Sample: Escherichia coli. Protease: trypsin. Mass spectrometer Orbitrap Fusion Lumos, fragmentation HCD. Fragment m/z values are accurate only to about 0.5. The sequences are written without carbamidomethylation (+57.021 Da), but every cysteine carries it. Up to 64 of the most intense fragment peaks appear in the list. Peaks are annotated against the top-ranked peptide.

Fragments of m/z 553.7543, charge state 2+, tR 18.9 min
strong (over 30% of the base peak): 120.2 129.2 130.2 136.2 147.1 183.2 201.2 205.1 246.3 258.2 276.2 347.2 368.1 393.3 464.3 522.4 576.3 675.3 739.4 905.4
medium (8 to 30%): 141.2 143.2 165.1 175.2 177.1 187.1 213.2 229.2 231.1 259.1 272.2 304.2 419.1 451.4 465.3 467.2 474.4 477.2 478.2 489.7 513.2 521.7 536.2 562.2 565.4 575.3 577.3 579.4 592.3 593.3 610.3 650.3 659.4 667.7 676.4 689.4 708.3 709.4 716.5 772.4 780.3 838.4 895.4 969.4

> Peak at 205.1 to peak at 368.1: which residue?
The spacing comes out at 163.0. That corresponds to tyrosine (Y), residue mass 163.1.

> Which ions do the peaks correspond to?
y1 147.1
y2 246.3
y3 393.3
y4 464.3
y5 592.3
y6 739.4
b2 205.1
b3 368.1
y1-H2O 129.2
y5-NH3 575.3
b2-H2O 187.1
a2 177.1
imm Y 136.2

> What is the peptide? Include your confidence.
M(ox)GYM(ox)QAFVK
Posterior probability: 99%

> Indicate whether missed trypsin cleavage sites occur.
No, none.

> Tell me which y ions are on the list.
y1, y2, y3, y4, y5 and y6.